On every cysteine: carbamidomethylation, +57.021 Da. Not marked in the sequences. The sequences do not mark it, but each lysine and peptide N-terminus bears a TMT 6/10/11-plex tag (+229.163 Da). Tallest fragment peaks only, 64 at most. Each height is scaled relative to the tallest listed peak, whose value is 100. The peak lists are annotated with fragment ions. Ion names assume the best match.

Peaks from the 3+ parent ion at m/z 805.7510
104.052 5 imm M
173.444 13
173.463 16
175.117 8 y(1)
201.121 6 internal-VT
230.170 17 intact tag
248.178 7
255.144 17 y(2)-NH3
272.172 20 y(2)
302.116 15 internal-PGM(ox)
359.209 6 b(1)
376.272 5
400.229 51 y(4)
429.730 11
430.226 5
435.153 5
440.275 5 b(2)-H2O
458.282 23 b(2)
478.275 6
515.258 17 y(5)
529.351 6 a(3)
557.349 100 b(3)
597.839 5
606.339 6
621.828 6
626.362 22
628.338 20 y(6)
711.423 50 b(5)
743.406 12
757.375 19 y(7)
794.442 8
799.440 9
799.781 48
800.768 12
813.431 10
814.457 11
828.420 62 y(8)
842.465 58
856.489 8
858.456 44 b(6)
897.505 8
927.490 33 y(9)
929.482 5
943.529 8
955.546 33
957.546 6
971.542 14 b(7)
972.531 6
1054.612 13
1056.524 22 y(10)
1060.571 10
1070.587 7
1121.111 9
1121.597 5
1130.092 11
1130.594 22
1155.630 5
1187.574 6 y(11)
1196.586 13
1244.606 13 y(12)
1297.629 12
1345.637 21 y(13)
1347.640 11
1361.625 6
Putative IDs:
#1 EVVPGM(ox)IVTGMEVAEIDGAPR 80%
#2 EVVPGMIVTGM(ox)EVAEIDGAPR 20%
The fragments leave the site open.
From protein: Thiamine thiazole synthase, chloroplastic (THI1, Q38814) | Position in protein: 275-295 | Protein's organism: Arabidopsis thaliana

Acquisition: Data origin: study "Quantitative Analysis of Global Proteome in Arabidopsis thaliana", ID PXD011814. The sample originates from Arabidopsis thaliana. Conditions of this sample: material: seedling. The proteins underwent trypsin digestion. Instrument and fragmentation method: Q Exactive, HCD.